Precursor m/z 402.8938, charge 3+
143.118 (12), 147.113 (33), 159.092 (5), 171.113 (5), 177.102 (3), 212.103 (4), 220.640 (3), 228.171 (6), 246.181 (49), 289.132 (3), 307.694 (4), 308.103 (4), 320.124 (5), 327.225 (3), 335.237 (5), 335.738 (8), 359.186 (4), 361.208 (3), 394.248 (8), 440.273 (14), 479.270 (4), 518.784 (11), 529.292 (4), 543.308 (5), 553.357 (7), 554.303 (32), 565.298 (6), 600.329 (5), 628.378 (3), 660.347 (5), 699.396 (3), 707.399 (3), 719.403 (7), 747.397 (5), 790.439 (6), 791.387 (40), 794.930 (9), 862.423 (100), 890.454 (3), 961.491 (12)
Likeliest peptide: VAMRALGFDVK
Chance of being right: 99%
Modified residues: none
Chemical formula: C54H91N15O14S
Explained intensity: 41%
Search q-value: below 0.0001
Measured neutral mass: 1205.660 Da
Peak assignments:
143.118 12 a2+
147.113 33 y1+
159.092 5 ?
171.113 5 b2+
177.102 3 ?
212.103 4 ?
220.640 3 ?
228.171 6 y2-H2O+
246.181 49 y2+
289.132 3 ?
307.694 4 ?
308.103 4 ?
320.124 5 internal-GFD
327.225 3 ?
335.237 5 ?
335.738 8 ?
359.186 4 internal-AMR
361.208 3 y3+
394.248 8 ?
440.273 14 ?
479.270 4 ?
518.784 11 y9++
529.292 4 b5+
543.308 5 ?
553.357 7 ?
554.303 32 y10++
565.298 6 y5+
600.329 5 ?
628.378 3 ?
660.347 5 ?
699.396 3 b7+
707.399 3 ?
719.403 7 ?
747.397 5 ?
790.439 6 ?
791.387 40 ?
794.930 9 ?
862.423 100 ?
890.454 3 ?
961.491 12 b9+

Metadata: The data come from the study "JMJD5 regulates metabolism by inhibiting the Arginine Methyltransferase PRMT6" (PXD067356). The study's record names Homo sapiens and Mus musculus. Experimental condition: genotype: JMJD5 wild type. Protease used: trypsin. MS instrument: Orbitrap Fusion Lumos | fragmentation: HCD.